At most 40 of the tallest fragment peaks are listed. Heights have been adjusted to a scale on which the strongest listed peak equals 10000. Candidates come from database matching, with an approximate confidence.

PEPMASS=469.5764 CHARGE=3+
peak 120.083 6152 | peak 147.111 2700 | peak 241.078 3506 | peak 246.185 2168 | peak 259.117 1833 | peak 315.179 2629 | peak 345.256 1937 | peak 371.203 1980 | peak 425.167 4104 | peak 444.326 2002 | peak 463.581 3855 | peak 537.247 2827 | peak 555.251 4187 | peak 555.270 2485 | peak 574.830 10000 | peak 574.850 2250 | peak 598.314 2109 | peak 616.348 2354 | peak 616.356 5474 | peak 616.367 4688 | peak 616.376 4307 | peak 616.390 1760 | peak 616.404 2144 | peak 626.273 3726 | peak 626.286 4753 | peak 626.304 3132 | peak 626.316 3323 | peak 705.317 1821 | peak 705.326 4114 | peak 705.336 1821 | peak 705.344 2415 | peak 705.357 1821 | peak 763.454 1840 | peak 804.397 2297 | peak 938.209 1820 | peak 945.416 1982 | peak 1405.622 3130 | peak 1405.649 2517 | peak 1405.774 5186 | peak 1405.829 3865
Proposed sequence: EEGTRAFGDVVVK
Confidence: 0.99
PTMs: none
Monoisotopic mass: 1405.7201 Da
Mass error: -9.1 ppm
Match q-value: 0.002
Species: Homo sapiens
Annotated peaks:
immonium F	120.083
y1+	147.111
b2-H2O+	241.078
y2+	246.185
GTR internal	315.179
y3+	345.256
GDVV internal	371.203
y4+	444.326
precursor-H2O+++	463.581
b5-H2O+	555.251
y11++	574.830
y6+	616.367
b6-H2O+	626.286
y7+	763.454
b9-H2O+	945.416

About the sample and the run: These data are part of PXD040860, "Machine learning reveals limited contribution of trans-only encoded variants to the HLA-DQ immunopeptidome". Organism(s): Homo sapiens. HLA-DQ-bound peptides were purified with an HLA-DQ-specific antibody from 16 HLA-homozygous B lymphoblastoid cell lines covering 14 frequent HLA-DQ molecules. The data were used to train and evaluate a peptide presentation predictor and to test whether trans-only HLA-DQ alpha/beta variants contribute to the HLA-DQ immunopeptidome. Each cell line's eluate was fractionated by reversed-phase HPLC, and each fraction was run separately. Sample details: run type: fraction series; strain: IHW09004; material: HLA-homozygous B lymphoblastoid cells; medium: RPMI with 15% fetal bovine serum and sodium pyruvate; extract: HLA-DQ-bound peptides (SPVL3 antibody affinity eluate); fraction: RP-HPLC fraction 18. Protease: none. Data acquired on TripleTOF 5600.